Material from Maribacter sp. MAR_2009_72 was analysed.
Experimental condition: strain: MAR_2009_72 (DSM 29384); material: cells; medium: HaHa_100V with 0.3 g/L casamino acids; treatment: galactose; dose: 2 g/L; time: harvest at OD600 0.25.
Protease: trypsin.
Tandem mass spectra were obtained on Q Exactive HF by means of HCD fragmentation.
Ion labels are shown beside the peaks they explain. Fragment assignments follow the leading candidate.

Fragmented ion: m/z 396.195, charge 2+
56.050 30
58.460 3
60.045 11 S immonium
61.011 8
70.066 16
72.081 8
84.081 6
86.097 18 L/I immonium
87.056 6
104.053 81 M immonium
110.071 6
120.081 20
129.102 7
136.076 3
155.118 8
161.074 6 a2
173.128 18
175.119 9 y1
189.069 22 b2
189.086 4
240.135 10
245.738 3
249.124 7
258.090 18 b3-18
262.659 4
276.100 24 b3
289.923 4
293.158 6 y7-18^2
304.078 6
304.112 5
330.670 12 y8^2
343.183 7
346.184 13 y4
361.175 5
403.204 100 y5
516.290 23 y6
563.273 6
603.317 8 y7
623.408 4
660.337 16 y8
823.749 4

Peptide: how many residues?
Residue count: 9.

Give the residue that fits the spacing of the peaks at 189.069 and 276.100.
The separation is 87.031, consistent with serine (S) at residue mass 87.032.

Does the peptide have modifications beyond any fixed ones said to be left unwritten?
No modification to report.

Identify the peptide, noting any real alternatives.
MGSIGGGGR (confidence 99%)

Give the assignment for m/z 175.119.
Identity of m/z 175.119: y1 - the last residue (R), charge 1+.

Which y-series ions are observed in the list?
y1, y4, y5, y6, y7 and y8.